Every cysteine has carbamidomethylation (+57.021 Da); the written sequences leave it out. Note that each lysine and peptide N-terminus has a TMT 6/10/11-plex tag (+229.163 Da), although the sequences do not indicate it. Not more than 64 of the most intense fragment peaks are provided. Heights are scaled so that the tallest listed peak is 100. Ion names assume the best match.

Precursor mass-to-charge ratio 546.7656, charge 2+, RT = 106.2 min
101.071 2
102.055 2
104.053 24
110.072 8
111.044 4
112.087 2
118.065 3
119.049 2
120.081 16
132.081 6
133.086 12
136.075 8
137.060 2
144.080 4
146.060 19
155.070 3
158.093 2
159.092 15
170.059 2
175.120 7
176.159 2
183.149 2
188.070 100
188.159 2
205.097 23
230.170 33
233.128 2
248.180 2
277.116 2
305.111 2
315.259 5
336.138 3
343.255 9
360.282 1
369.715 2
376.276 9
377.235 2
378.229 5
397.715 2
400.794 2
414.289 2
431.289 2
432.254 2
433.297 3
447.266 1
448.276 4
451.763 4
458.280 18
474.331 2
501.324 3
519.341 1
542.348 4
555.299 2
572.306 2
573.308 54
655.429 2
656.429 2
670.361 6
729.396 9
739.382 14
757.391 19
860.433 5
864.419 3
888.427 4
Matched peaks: 573.308 is b3 | 230.170 is intact tag | 104.053 is imm. M | 205.097 is y1 | 757.391 is b5 | 458.280 is b2 | 159.092 is imm. W | 739.382 is b5-H2O | 729.396 is a5 | 343.255 is b1 | 670.361 is b4 | 315.259 is a1 | 860.433 is a6 | 888.427 is b6 | 336.138 is y2 | 555.299 is b3-H2O
Candidates, best first:
  LDDPSMW, probability 99%
PTMs: only the fixed ones
Elemental formula: C46[13C]4H74N9[15N]O15S
Share of listed intensity explained: 47%
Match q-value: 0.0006
Protein match: Neuropeptide Y (A0A8C0M705)
Residues whose order the peaks leave open: none

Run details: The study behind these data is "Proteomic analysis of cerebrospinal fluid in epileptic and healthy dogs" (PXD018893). Material from Canis lupus familiaris was analysed. Sample conditions: material: cerebrospinal fluid. The protease used was trypsin. Acquisition was done on Q Exactive Plus.